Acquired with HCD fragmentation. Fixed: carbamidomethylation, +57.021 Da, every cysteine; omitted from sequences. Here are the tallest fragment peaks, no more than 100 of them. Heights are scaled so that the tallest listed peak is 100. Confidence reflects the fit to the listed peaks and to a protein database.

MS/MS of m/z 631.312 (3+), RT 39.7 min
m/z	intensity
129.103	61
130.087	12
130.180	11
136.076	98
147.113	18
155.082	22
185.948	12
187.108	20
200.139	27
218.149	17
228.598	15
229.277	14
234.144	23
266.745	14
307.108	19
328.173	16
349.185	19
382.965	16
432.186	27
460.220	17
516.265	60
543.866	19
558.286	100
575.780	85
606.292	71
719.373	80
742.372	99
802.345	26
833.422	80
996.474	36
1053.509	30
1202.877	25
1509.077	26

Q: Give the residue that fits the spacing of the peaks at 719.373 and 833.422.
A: The spacing of 114.049 matches asparagine (N), whose residue mass is 114.043.

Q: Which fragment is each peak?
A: 129.103 [y1-H2O], 130.087 [y1-NH3], 136.076 [immonium Y], 147.113 [y1], 155.082 [int(PG)], 200.139 [y2-H2O], 218.149 [y2], 328.173 [b6++], 432.186 [int(PGYN)], 460.220 [y4-NH3], 558.286 [b5], 575.780 [y10++], 606.292 [y5], 719.373 [y6], 742.372 [b7], 833.422 [y7], 996.474 [y8], 1053.509 [y9]

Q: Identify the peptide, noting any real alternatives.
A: KISNDPSPGYNIEQMAK (high)